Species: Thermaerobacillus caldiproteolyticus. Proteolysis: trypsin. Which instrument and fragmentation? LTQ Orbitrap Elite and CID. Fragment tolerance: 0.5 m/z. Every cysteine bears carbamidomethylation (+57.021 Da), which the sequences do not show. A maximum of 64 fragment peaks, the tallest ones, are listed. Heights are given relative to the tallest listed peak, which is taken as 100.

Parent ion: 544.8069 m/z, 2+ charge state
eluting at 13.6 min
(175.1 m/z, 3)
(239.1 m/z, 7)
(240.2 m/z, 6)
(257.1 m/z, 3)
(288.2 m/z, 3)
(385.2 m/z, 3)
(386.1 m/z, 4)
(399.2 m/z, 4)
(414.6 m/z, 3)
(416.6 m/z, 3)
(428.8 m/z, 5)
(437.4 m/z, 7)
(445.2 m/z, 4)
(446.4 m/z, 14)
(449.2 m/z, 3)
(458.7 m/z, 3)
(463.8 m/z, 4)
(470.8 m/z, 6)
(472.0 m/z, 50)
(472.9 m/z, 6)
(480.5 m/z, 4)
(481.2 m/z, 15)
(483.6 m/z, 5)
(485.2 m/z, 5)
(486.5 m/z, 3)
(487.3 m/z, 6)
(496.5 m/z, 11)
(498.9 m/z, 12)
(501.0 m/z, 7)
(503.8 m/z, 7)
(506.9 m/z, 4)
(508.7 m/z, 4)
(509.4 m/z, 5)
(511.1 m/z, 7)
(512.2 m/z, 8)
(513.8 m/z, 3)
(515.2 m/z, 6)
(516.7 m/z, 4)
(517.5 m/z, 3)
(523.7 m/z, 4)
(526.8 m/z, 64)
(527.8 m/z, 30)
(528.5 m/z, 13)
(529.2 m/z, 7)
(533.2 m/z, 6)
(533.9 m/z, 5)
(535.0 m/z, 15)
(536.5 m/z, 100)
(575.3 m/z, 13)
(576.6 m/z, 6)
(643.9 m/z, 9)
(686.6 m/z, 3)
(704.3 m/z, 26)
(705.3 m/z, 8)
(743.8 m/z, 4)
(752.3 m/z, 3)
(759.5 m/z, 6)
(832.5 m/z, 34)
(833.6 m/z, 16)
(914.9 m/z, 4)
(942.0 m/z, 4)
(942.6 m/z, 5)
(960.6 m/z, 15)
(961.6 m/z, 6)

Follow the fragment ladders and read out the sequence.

Neutral precursor mass: 1087.599 Da, from m/z 544.8069 at charge 2+.

From a start of water plus a proton (19.018), the y ions read from the C-terminal end:
y1 175.1: +156.1 = R
y2 288.2: +113.1 = L/I
y4 446.4: +158.2 = a mass that would fit A + S, or G + T
y5 575.3: +128.9 = E
y6 704.3: +129.0 = E
y7 832.5: +128.2 = K/Q
y8 960.6: +128.1 = K/Q
Taking the last y ion from MH+ leaves 128.0 = K/Q

Beginning at a proton (1.007), read the b ions from the N-terminus:
b2 257.1: +256.1 = a mass that would fit K/Q + K/Q
b3 385.2: +128.1 = K/Q

What the steps support is (K/Q)(K/Q)(K/Q)EE[158.2 Da]LR; they leave the rest open. L = Leu or Ile.

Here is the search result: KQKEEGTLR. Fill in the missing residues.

158.2 = GT (calculated 158.069)
Calculated mass 1087.599 Da; observed 1087.599 Da.

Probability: 0.99
Ion assignments: 175.1 (y1), 257.1 (b2), 288.2 (y2), 385.2 (b3), 446.4 (y4), 472.0 (y8-H2O++), 481.2 (y8++), 575.3 (y5), 704.3 (y6), 705.3 (y6 M+1), 832.5 (y7), 833.6 (y7 M+1), 960.6 (y8), 961.6 (y8 M+1)